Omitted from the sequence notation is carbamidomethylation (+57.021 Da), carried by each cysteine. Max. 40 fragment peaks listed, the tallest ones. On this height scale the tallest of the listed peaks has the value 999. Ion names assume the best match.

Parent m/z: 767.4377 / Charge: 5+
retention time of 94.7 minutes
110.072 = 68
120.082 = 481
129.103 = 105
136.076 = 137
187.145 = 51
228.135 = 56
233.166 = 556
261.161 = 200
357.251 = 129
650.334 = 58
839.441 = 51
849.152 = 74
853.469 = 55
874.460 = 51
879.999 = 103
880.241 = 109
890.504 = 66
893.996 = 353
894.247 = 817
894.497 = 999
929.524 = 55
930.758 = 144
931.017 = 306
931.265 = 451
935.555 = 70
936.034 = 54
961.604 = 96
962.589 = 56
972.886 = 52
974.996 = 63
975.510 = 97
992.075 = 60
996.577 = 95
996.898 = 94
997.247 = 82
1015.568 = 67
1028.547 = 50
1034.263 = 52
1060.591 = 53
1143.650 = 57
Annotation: 110.072 (H immonium), 120.082 (F immonium), 129.103 (y1-H2O), 228.135 (internal-GGL), 233.166 (a2), 261.161 (b2), 357.251 (y3), 849.152 (y23+++), 992.075 (y18++), 1015.568 (y9), 1060.591 (y19++), 1143.650 (y10)
Suggested sequence: IFGGLDMLAEKLPNLTHLNLSGNKLKDISTLEPLK
P(correct): 60%
Neutral mass: 3832.152 Da

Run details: The specimen is from Homo sapiens. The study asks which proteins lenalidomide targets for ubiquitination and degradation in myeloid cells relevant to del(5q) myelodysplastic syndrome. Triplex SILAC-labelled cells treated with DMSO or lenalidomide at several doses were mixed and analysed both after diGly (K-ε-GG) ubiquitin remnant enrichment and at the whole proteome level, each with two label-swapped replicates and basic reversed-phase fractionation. Recorded for this sample: extract: whole proteome; method: triplex SILAC (light/medium/heavy), basic reversed-phase fractionation, Q Exactive; silac mix: light DMSO, medium lenalidomide 1 uM, heavy lenalidomide 10 uM; fraction: 14. The sample was digested using trypsin. The technique used to fragment the peptides was HCD.